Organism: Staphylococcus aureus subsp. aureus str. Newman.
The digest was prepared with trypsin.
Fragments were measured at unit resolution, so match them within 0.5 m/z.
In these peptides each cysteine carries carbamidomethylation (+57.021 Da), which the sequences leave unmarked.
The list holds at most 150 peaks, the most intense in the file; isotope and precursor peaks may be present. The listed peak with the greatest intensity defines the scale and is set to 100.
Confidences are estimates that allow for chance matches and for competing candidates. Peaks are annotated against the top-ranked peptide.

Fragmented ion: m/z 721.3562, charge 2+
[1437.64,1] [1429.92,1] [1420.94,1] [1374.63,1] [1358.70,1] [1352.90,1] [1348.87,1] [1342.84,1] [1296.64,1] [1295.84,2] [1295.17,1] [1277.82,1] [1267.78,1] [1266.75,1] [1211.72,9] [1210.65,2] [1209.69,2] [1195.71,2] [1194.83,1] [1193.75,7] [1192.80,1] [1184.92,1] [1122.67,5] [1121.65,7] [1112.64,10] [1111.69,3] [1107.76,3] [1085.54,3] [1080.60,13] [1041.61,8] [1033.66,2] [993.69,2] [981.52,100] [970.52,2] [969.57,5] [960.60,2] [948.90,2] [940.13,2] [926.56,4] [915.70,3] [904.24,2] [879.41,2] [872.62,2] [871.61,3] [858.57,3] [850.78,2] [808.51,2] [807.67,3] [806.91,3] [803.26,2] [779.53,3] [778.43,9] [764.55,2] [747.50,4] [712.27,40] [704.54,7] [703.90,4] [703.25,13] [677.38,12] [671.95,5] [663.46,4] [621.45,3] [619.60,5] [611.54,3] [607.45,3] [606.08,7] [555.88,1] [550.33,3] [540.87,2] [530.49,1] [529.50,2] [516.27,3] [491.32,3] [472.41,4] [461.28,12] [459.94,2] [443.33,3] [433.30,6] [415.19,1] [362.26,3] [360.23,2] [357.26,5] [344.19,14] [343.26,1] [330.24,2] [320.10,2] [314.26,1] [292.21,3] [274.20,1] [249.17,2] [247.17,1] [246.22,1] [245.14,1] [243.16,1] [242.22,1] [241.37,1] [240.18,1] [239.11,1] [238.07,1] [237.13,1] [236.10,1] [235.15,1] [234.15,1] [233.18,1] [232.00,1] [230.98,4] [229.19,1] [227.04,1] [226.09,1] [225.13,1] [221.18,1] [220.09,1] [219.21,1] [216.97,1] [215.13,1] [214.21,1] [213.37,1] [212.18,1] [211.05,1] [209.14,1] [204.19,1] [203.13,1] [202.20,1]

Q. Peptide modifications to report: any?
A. The answer is no.

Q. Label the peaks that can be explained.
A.
  712.27 precursor-H2O^2
  677.38 b_6-H2O
  1112.64 y_9
  1211.72 y_10
  1193.75 y_10-H2O
  671.95 y_11^2
  619.60 y_5
  357.26 y_3
  472.41 y_4
  747.50 y_6
  1085.54 b_9
  1194.83 y_10-H2O isotope

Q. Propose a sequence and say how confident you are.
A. VMVSDYQFDPLK
Confidence: 99%

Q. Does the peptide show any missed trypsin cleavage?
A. The peptide contains none.

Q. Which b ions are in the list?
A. b9.

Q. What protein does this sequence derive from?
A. 50S ribosomal protein L25 (CV021_02930, A0A7Z1N5Y8), residues 72 to 83.

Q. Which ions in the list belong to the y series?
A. y3, y4, y5, y6, y9, y10 and y11.